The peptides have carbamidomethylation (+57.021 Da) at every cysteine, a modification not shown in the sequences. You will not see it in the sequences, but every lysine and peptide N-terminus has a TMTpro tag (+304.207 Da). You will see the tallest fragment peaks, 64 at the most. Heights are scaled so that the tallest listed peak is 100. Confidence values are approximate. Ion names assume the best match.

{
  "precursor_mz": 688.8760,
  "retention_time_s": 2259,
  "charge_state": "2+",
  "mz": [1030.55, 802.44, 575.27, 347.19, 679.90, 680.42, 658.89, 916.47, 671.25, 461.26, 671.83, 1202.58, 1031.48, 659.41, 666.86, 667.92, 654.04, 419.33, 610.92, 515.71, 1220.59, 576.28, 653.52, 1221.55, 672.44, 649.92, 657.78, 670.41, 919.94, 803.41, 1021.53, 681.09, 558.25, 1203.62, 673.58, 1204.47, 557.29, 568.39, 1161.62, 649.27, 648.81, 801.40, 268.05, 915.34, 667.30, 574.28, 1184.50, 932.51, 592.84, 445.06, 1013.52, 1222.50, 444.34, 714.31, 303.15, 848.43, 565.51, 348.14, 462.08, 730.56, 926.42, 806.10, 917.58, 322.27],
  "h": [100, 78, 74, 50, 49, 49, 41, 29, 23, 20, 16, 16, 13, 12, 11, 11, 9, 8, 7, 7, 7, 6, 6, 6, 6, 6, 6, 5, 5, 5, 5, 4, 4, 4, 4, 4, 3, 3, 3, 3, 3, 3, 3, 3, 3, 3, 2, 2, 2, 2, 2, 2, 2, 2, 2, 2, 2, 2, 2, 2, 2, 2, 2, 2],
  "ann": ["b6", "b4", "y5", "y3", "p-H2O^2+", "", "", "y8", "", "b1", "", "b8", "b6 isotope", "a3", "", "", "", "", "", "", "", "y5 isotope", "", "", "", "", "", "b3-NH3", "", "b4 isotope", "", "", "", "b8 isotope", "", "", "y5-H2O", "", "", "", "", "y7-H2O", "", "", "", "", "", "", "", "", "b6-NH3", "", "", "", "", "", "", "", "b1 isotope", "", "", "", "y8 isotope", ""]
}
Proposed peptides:
1. RPEDLDATR | 99%
Molecular formula: C51[13C]7H98N16[15N]2O20; Precursor mass error: -0.4 ppm; Cleavages seen: 4 of 8; Neutral mass: 1375.737 Da

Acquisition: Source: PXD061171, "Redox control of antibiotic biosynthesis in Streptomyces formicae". Sample from Streptomyces formicae. Sample details: material: whole-cell biomass; medium: SFM agar; time: 5 days growth. The proteins had been digested by trypsin. Acquired on Orbitrap Eclipse with CID. Fragment tolerance: 0.5 m/z.